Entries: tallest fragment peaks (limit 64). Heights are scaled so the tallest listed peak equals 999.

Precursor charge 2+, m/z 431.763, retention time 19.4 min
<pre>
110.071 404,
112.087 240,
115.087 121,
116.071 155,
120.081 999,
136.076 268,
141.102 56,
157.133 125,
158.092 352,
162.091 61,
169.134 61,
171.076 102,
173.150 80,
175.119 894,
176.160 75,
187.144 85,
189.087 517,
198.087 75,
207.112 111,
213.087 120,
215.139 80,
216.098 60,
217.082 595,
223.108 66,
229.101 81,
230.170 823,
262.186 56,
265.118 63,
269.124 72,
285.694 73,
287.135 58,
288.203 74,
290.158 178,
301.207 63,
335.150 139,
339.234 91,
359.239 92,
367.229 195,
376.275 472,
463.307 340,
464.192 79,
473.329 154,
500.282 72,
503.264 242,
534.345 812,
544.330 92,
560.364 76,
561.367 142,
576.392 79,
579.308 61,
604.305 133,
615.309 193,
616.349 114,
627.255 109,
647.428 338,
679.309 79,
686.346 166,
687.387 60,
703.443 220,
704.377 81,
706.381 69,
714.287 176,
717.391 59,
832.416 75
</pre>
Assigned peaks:
ion	m/z
y(1)+	376.275
y(2)+	463.307
y(3)+	576.392
y(4)+	647.428
b(3)+	216.098
b(4)+	287.135
b(3)-H2O+	198.087
b(4)-H2O+	269.124
tag ion	230.170
Proposed sequence: AGSAISK(tmt) (low)

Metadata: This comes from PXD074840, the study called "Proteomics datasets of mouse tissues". Biological source: Mus musculus. Recorded for this sample: strain: C57BL/6N; sex: male and female mixed in TMT set. Proteins were subjected to digestion with trypsin. Fragmentation: HCD; instrument: Orbitrap Exploris 240.